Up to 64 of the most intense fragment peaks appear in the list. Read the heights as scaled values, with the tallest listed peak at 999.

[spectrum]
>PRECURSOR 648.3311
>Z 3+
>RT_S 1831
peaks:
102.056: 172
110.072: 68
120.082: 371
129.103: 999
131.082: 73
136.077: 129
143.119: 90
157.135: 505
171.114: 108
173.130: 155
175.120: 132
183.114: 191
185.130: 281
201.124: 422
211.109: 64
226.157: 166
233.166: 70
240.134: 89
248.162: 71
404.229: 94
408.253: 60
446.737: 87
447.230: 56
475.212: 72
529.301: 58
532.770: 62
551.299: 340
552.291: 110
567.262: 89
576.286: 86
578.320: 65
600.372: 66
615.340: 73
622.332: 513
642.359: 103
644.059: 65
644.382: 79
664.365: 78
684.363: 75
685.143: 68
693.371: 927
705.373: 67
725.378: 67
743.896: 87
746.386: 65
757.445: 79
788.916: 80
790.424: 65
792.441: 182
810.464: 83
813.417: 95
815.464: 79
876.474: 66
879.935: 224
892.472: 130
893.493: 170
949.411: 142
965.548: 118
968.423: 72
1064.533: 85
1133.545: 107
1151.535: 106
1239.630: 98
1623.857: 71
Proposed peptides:
  ALFDEKGW[Dioxidation]ATVAAFQTR, fairly high, 85%
Error: +6.7 ppm; Explained intensity: 55%; Bonds covered: 11 of 16; Protein: Sulfate adenylyltransferase (sat, A0A8S0WL52); Observed mass: 1941.971 Da; Residues the ladder does not order: A1-L2, F3-D4, G7-A9, Q15-T16
Fragment ions: 102.056 immonium E; 120.082 immonium F; 143.119 VA-28 internal; 157.135 a2; 171.114 VA internal; 173.130 TV-28 internal; 175.120 y1; 183.114 TV-18 internal; 185.130 b2; 201.124 TV internal; 404.229 y3; 447.230 b4; 551.299 y4; 622.332 y5; 684.363 y12(2+); 693.371 y6; 792.441 y7; 876.474 y8-17; 879.935 y15(2+); 893.493 y8; 1133.545 b10-18; 1151.535 b10; 1239.630 y11

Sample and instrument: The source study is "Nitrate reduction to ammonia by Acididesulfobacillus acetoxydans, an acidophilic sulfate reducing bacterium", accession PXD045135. Taxonomy: Acididesulfobacillus acetoxydans. Experimental condition: strain: DSM 29876; material: cells; medium: anoxic basal medium with glycerol and yeast extract; time: mid-exponential phase; treatment: sulfate as electron acceptor (20 mM sulfate). Proteolytic enzyme: trypsin. Mass spectrometer Orbitrap Exploris 480, fragmentation HCD.